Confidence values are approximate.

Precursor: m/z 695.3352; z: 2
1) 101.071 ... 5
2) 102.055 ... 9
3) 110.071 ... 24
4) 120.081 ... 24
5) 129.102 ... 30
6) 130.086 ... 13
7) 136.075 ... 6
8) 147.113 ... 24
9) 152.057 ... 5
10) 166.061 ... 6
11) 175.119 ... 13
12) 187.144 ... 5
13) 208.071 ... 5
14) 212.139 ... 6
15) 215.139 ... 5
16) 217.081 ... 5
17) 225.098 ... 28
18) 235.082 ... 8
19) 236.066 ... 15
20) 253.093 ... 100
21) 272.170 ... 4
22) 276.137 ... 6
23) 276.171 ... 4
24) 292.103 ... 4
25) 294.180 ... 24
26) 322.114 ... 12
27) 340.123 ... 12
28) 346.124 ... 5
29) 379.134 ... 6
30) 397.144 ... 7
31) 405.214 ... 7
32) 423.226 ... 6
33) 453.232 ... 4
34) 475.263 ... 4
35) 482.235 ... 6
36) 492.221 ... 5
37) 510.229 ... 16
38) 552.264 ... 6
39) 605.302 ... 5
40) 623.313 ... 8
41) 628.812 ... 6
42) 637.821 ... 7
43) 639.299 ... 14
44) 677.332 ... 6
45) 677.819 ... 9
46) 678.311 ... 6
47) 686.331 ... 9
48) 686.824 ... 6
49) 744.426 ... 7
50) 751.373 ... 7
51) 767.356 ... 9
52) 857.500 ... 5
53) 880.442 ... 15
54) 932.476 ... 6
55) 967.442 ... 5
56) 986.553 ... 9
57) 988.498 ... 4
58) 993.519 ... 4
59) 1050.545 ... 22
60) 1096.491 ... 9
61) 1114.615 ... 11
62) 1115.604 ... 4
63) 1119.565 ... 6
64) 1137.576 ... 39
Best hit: DHSGLLQSEEFK
Probability correct: 99%
Formula: C60H92N16O22; Monoisotopic mass: 1388.6572 Da; Error: -1.0 ppm; Intensity explained: 78%; Backbone bonds with an ion: 11 of 11; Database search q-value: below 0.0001; Source protein: Alpha-actinin-4 isoform X2 (actn4, A0A8M9QL95); Organism: Danio rerio; Residues the ladder does not order: none
Peak labels: 147.11 [y1]; 294.18 [y2]; 423.23 [y3]; 552.26 [y4]; 639.30 [y5]; 767.36 [y6]; 880.44 [y7]; 993.52 [y8]; 1050.55 [y9]; 1137.58 [y10]; 637.82 [y11^2]; 253.09 [b2]; 340.12 [b3]; 397.14 [b4]; 510.23 [b5]; 623.31 [b6]; 751.37 [b7]; 967.44 [b9]; 1096.49 [b10]; 129.10 [y1-18]; 130.09 [y1-17]; 276.17 [y2-18]; 405.21 [y3-18]; 1119.57 [y10-18]; 628.81 [y11-18^2]; 235.08 [b2-18]; 322.11 [b3-18]; 379.13 [b4-18]; 492.22 [b5-18]; 605.30 [b6-18]; 225.10 [a2]; 482.24 [a5]; 686.33 [precursor-18^2]; 686.82 [precursor-17^2]; 217.08 [internal SE]; 346.12 [internal SEE]; 101.07 [immonium Q]; 102.06 [immonium E]; 110.07 [immonium H]; 120.08 [immonium F]

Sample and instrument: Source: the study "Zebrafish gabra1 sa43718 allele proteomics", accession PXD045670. Sample origin: Danio rerio. Conditions of this sample: material: whole brain homogenate. The digesting enzyme was trypsin. Data were collected on Q Exactive.